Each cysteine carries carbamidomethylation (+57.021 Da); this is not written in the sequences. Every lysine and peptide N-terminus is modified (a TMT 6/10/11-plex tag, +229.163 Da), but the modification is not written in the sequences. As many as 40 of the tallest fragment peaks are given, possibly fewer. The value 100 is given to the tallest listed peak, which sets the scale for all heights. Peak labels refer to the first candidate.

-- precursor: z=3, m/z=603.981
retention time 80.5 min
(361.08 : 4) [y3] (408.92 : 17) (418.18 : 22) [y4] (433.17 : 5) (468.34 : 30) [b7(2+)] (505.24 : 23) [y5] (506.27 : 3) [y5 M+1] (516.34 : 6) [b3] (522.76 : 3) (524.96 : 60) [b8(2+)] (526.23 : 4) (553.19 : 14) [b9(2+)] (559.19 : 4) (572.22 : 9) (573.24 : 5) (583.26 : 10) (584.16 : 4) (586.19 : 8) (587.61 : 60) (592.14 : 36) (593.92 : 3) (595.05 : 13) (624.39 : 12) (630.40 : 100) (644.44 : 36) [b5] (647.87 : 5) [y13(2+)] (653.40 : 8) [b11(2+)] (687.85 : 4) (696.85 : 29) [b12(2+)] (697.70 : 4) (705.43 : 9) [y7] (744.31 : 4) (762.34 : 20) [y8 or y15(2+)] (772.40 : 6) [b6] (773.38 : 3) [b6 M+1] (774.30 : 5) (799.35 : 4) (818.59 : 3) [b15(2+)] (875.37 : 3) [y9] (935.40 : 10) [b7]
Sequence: GTQGAQYLGSLSGGER
Probability correct: 99%
Could also be: none found
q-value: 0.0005; Protein match: ABC transporter F family member 3 (PAPYR_3759, A0ABQ8UMK5)

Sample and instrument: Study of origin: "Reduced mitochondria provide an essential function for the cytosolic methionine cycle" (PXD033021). Sample origin: Paratrimastix pyriformis. Conditions of this sample: material: cells; tmt channels: differential centrifugation subcellular fractions (LOPIT). Digested with trypsin. Tandem mass spectra were obtained on Orbitrap Fusion by means of CID fragmentation. Fragment masses are of low resolution, good to about 0.5 m/z.